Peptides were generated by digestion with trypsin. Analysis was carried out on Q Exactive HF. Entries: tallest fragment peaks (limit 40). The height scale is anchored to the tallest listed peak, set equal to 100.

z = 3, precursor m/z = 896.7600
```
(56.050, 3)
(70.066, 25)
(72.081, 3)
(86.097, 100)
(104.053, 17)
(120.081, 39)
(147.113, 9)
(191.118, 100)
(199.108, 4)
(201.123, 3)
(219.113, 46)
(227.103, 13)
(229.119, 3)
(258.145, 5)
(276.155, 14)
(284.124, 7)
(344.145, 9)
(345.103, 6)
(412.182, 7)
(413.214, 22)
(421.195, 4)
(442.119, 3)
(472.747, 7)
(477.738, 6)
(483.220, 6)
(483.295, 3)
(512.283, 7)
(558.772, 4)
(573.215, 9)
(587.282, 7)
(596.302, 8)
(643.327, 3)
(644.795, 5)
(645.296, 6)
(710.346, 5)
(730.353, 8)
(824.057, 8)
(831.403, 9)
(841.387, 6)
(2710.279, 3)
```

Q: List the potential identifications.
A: AFPEGQALNMILDDGGDLTSMVHEK
Chance of being right: 99%

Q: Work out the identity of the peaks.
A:
imm P: 70.066
imm V: 72.081
imm L/I: 86.097
imm M: 104.053
imm F: 120.081
y1: 147.113
a2: 191.118
internal PE-CO: 199.108
internal LD-CO: 201.123
b2: 219.113
internal PE: 227.103
internal LD: 229.119
y2-H2O: 258.145
y2: 276.155
internal PEG: 284.124
internal LDD: 344.145
internal DDGG: 345.103
internal PEGQ: 412.182
y3: 413.214
y8^2: 472.747
internal PEGQA: 483.220
y4: 512.283
y10^2: 558.772
y11^2: 587.282
internal PEGQAL: 596.302
y5: 643.327
y12^2: 644.795
y12^2 iso1: 645.296
y6: 730.353
y23^3: 824.057
y7: 831.403